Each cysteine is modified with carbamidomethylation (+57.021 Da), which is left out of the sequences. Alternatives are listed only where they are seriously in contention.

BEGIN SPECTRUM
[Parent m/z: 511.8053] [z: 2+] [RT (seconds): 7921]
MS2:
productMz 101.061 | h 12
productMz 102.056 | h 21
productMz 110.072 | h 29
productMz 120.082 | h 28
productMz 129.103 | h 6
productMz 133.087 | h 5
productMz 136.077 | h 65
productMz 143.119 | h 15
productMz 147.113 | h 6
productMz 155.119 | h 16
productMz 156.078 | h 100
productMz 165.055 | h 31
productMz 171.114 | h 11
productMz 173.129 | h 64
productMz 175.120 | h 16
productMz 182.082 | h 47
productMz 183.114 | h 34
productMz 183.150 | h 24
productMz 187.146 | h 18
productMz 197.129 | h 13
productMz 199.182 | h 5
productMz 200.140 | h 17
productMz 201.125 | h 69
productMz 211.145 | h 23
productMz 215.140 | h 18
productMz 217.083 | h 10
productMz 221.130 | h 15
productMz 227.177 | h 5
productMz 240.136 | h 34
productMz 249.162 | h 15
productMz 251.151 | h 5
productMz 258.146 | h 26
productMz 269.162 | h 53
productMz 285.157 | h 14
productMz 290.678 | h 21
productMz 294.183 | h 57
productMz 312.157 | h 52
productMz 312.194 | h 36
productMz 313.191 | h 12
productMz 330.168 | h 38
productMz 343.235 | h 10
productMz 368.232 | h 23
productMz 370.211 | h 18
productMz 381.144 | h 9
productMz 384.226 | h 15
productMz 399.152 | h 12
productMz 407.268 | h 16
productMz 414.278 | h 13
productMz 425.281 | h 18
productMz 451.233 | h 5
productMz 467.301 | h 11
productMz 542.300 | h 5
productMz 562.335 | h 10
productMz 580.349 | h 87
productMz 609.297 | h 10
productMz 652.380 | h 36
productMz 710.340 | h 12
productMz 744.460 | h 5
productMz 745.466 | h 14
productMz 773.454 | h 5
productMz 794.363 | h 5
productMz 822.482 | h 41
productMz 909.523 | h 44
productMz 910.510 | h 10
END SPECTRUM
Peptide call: LSGLANVVLH (99%)
Calculated mass: 1021.5920 Da
Explained intensity: 40%
Organism: Homo sapiens
Residues whose order the peaks leave open: A5-N6
Peak identities:
110.072	imm(H)
156.078	y1
173.129	a2
183.114	b2-H2O
201.125	b2
240.136	b3-H2O
251.151	y2-H2O
258.146	b3
269.162	y2
285.157	int ANV
313.191	int NVV
368.232	y3
384.226	int ANVV
467.301	y4
652.380	y6
822.482	y8
909.523	y9

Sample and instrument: Source species: Homo sapiens. Sample details: method: Q Exactive, LC-MS/MS. The experiment used HCD for fragmentation.